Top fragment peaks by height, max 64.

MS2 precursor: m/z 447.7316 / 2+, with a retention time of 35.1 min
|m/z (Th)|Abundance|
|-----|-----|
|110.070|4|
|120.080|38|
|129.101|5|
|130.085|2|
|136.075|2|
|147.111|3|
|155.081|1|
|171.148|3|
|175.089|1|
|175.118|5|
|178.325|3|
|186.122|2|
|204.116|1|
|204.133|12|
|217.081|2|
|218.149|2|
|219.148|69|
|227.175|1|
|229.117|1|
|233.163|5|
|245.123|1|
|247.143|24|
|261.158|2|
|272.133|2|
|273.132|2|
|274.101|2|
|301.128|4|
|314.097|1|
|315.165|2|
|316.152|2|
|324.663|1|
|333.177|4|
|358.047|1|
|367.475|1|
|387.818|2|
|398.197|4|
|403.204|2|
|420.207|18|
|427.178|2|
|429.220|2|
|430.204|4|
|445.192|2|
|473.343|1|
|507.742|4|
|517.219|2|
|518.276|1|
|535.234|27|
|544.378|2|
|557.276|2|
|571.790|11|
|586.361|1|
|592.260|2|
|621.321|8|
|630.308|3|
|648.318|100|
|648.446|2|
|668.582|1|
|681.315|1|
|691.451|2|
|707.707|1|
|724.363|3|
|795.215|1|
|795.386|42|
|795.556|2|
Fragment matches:
147.11	y1 +K
204.13	y2 +G
333.18	y3 +E
420.21	y4 +S
535.23	y5 +D
648.32	y6 +L
324.66	y6^2
795.39	y7 +F
398.20	y7^2
247.14	b2 +VF
129.10	y1-H2O
130.09	y1-NH3
186.12	y2-H2O
315.17	y3-H2O
316.15	y3-NH3
517.22	y5-H2O
630.31	y6-H2O
219.15	a2
217.08	int(SE)
229.12	int(LD)
233.16	int(FL-CO)
261.16	int(FL)
274.10	int(SEG)
445.19	int(LDSE)
120.08	Imm-F
Peptide: VFLDSEGK
Chance of being right: 99%
Formula: C40H63N9O14
Theoretical neutral mass: 893.4494 Da
Neutral mass: 893.449 Da
Order not shown by the fragments: none

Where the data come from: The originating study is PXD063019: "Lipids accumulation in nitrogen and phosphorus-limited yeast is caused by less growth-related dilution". The study's record names Yarrowia lipolytica and Rhodotorula toruloides. The sample: strain: IFO0880; material: cells; method: label-free data-dependent acquisition, Orbitrap Fusion Lumos. The enzyme used for digestion was trypsin. Ion dissociation was performed by HCD.